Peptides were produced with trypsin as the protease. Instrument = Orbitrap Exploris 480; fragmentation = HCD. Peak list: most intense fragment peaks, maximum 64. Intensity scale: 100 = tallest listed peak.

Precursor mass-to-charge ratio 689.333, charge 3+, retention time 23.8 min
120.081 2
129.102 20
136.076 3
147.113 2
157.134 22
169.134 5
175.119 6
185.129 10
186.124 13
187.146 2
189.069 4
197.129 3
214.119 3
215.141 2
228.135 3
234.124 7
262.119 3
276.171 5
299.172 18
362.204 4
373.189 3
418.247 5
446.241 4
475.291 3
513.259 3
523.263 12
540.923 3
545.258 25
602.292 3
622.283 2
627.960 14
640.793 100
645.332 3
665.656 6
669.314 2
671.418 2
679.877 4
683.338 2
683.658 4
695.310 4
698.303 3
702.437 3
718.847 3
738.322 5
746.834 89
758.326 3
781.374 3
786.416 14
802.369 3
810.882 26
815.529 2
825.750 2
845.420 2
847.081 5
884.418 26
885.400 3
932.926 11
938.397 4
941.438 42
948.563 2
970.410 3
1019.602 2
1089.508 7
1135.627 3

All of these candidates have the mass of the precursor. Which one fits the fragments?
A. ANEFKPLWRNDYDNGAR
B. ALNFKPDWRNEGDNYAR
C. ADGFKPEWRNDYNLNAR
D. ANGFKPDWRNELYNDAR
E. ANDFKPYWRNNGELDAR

B

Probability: 99%
Fragment assignments:
m/z 120.08: immonium F
m/z 136.08: immonium Y
m/z 157.13: a2
m/z 175.12: y1
m/z 185.13: b2
m/z 228.14: int(LN)
m/z 234.12: int(NF-CO)
m/z 262.12: int(NF)
m/z 276.17: int(FK)
m/z 299.17: b3
m/z 418.25: a4
m/z 446.24: b4
m/z 523.26: y4
m/z 627.96: y15³⁺
m/z 640.79: y10²⁺
m/z 665.66: y16³⁺
m/z 669.31: int(PDWRN)
m/z 683.66: precursor-NH3³⁺
m/z 695.31: y6
m/z 698.30: y11²⁺
m/z 738.32: y12-NH3²⁺
m/z 746.83: y12²⁺
m/z 786.42: b7
m/z 802.37: y13-NH3²⁺
m/z 810.88: y13²⁺
m/z 884.42: y14²⁺
m/z 932.93: y15-NH3²⁺
m/z 938.40: y8
m/z 941.44: y15²⁺